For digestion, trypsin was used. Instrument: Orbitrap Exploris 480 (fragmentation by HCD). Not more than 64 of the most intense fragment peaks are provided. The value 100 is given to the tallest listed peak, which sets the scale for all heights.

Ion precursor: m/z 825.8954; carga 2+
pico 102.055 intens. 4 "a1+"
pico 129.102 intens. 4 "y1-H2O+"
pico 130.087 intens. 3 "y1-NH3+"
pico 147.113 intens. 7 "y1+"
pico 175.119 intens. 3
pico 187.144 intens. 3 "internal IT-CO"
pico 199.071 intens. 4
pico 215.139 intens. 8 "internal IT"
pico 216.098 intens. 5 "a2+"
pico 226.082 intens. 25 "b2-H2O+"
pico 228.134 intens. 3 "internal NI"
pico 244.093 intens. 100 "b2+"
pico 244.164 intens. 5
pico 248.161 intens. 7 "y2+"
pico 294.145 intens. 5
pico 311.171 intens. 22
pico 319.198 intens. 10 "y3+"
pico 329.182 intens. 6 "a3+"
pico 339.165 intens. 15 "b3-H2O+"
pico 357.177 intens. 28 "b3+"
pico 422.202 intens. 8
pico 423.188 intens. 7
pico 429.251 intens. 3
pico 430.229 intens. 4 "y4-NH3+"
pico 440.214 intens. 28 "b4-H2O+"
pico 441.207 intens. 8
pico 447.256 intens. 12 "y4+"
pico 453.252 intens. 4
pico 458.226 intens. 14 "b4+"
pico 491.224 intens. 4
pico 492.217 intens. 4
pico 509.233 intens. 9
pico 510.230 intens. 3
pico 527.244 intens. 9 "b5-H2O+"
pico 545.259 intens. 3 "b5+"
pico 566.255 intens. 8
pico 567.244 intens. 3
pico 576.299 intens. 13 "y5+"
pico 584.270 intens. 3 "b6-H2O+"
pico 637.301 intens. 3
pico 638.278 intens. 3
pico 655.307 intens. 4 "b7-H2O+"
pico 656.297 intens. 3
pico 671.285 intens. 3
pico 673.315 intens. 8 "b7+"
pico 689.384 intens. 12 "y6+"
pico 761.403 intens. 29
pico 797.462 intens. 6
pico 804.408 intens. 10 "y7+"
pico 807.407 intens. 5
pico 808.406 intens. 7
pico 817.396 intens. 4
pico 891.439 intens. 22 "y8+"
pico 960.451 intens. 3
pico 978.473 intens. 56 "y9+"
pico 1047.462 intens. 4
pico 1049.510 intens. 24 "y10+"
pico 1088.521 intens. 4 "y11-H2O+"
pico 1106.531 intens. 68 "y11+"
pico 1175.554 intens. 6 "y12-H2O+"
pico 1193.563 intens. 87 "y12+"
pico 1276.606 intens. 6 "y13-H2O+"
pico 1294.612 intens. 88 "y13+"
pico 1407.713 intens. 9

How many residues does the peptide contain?
16 residues long.

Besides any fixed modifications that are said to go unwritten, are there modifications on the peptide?
No, none.

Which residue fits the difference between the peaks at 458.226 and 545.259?
The peaks are 87.033 apart, matching serine (S) with residue mass 87.032.

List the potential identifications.
ENITSGASSDIEQATK (99%)

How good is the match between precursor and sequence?
The theoretical m/z is 825.8945, which gives an error of +1.1 ppm.

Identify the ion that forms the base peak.
It is b2+ at m/z 244.093: the first 2 residues (EN), charge 1+.

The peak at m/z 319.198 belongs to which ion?
That peak, m/z 319.198, is y3+: the last 3 residues (ATK), charge 1+.